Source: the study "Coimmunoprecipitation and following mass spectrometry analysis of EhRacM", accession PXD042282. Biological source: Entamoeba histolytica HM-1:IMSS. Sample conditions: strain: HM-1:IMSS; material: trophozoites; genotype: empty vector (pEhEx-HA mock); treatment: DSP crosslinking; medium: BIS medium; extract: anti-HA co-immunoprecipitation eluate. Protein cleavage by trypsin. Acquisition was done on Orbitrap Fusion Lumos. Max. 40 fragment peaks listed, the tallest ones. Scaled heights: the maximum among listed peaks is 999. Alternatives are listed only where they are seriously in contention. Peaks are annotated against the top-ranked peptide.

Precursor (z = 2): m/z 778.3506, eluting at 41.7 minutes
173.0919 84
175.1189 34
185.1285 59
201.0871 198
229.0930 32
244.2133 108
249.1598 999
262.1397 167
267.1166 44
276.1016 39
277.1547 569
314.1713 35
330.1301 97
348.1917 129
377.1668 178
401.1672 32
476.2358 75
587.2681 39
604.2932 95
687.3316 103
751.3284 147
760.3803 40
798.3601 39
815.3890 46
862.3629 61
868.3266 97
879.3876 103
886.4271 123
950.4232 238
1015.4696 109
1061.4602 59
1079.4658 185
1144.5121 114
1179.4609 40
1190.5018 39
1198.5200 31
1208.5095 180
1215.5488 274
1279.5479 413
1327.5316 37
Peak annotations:
249.1598 → a2
277.1547 → b2
1279.5479 → y11
1215.5488 → y11-CH4SO
950.4232 → y8
201.0871 → internal AE
1079.4658 → y9
1208.5095 → y10
377.1668 → y3
262.1397 → y2
751.3284 → y6
348.1917 → b3
886.4271 → y8-CH4SO
1144.5121 → y10-CH4SO
1015.4696 → y9-CH4SO
879.3876 → y7
687.3316 → y6-CH4SO
330.1301 → internal AEE
604.2932 → y5
173.0919 → internal AE-CO
476.2358 → y4
862.3629 → y7-NH3
185.1285 → internal LA
1061.4602 → y9-H2O
815.3890 → y7-CH4SO
587.2681 → y5-NH3
276.1016 → internal QM[+15.9949]
1190.5018 → y10-H2O
314.1713 → internal LAE
401.1672 → internal AEEA
Best hit: YLAEEAQM[+15.9949]QVDDK
Confidence in the match: 0.99
Mods: oxidation on M8
Molecular formula: C65H102N16O26S
Bonds covered: 10 of 12
Precursor neutral mass: 1554.687 Da
Order taken from the database: Y1-L2, D12-K13